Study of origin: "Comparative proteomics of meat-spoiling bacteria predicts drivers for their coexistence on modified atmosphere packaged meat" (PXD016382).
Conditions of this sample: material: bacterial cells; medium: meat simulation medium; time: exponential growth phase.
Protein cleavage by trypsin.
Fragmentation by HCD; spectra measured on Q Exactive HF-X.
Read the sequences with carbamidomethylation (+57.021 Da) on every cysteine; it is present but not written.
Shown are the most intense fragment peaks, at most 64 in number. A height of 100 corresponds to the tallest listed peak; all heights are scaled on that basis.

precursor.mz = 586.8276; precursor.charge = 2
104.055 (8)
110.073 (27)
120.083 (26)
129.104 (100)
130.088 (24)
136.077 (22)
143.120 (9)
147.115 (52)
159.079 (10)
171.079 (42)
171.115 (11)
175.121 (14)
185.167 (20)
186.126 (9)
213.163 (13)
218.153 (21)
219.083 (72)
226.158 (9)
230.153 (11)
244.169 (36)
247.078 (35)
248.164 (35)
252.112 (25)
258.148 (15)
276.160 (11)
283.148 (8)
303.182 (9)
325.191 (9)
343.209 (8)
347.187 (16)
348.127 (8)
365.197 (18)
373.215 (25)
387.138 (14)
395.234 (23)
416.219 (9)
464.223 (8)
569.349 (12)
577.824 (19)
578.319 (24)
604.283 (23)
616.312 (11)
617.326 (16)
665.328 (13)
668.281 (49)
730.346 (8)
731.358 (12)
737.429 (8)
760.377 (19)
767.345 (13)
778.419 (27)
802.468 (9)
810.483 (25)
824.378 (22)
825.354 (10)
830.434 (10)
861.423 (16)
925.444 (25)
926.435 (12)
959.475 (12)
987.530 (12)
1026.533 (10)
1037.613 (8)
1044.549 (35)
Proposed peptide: KGYSGTAIFTK
Probability: 99%
Mods: none | Mass error: +14.4 ppm | Intensity explained: 35% | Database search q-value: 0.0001 | Neutral mass: 1171.641 Da | Order not shown by the fragments: Y3-S4, G5-A7
Ion assignments:
- 120.083: F immonium
- 129.104: y1-H2O
- 130.088: y1-NH3
- 136.077: Y immonium
- 147.115: y1
- 186.126: b2
- 230.153: y2-H2O
- 248.164: y2
- 395.234: y3
- 577.824: precursor-H2O^2+
- 578.319: precursor-NH3^2+
- 665.328: b7
- 737.429: y7
- 778.419: b8
- 987.530: y9
- 1026.533: b10
- 1044.549: y10